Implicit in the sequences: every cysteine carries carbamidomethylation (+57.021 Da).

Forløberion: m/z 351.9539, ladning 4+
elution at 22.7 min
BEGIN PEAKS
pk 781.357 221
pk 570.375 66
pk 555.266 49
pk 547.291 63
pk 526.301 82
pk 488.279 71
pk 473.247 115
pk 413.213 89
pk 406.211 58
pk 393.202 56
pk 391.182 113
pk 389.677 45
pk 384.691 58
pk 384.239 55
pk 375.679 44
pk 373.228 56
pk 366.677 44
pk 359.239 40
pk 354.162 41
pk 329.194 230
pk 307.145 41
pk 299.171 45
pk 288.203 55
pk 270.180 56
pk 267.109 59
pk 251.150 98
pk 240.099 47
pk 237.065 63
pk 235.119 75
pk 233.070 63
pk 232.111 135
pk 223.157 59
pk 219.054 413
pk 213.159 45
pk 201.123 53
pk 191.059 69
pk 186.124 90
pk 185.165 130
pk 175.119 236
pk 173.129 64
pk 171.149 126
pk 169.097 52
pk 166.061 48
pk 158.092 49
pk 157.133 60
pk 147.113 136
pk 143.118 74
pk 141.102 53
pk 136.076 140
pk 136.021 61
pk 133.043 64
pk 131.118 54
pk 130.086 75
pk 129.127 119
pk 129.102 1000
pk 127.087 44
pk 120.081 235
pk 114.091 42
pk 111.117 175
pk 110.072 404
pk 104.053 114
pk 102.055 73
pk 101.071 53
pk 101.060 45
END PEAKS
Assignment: IVVLAKPEHENR 90%
Mods: none | Share of listed intensity explained: 20% | Backbone bonds with an ion: 5 of 11 | Protein: Phosphatidylinositol 3,4,5-trisphosphate 5-phosphatase 1 (Inpp5d, Q9ES52) | Residues: 493-504 | Observed mass: 1403.786 Da
Identified fragments: H immonium = 110.072, y1 = 175.119, y6 = 781.357, a2 = 185.165, y6++ = 391.182, E immonium = 102.055, y9++ = 547.291, y4 = 555.266, y1-NH3 = 158.092, b2 = 213.159

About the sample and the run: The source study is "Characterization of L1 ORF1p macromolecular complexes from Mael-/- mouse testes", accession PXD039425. The sample was obtained from Mus musculus. The study characterises proteins bound to LINE-1 ORF1p in testes of piRNA-deficient Maelstrom null mice, where ORF1p forms cytoplasmic aggregates in spermatocytes. Anti-ORF1p co-immunoprecipitations were compared with beads-only and IgG isotype controls in two independent experiments. The design also includes higher-stringency washes (300 mM KCl) and RNase treatment of extracts before immunoprecipitation. Sample conditions: strain: C57BL/6; material: testis extract; genotype: Mael knockout; time: 3 months of age; treatment: anti-ORF1p immunoprecipitation; rnase treatment: RNase A, T1 and I. The peptides result from digestion with trypsin. Acquisition: HCD on Q Exactive.